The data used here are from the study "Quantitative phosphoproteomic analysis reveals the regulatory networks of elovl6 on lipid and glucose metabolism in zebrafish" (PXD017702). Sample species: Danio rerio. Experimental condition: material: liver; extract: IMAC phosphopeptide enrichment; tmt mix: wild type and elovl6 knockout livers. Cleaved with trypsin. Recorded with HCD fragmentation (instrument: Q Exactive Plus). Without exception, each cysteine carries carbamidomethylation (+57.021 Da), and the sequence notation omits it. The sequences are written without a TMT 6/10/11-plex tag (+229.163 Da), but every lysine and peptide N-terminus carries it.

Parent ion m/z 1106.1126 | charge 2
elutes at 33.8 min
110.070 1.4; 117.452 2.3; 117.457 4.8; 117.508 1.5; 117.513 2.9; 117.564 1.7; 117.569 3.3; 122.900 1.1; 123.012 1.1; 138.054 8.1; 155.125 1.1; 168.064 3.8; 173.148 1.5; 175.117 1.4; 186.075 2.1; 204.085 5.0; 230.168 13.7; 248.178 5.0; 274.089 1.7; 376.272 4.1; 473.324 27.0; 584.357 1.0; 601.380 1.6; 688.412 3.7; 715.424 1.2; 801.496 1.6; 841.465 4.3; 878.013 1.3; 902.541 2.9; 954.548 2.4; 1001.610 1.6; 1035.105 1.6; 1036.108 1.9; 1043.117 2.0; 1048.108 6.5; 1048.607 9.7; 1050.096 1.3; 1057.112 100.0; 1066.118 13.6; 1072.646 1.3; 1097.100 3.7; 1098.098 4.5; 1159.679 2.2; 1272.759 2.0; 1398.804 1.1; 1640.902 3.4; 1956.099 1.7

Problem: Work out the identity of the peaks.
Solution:
parent-H3PO4^2 1057.112
y2 473.324
cleaved tag 230.168
b6-H3PO4 841.465
y1 376.272
y4 688.412
parent-H2O^2 1097.100
b14-H3PO4 1640.902
y6 902.541
b7-H3PO4 954.548
y9 1159.679
y10 1272.759
y3 601.380
y5 801.496
y7 1001.610
y8 1072.646
y15-H3PO4^2 878.013
b4 715.424
y12-H3PO4 1398.804
y3-NH3 584.357

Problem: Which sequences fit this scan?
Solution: EVTRGS(ph)ISAVTLSQPK
Conf.: secure, 98%
Other possibilities: none

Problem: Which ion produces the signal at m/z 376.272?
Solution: m/z 376.272 corresponds to y1, i.e. the last residue (K), charge 1+.

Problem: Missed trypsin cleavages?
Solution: The enzyme failed to cut after R4, giving a count of 1.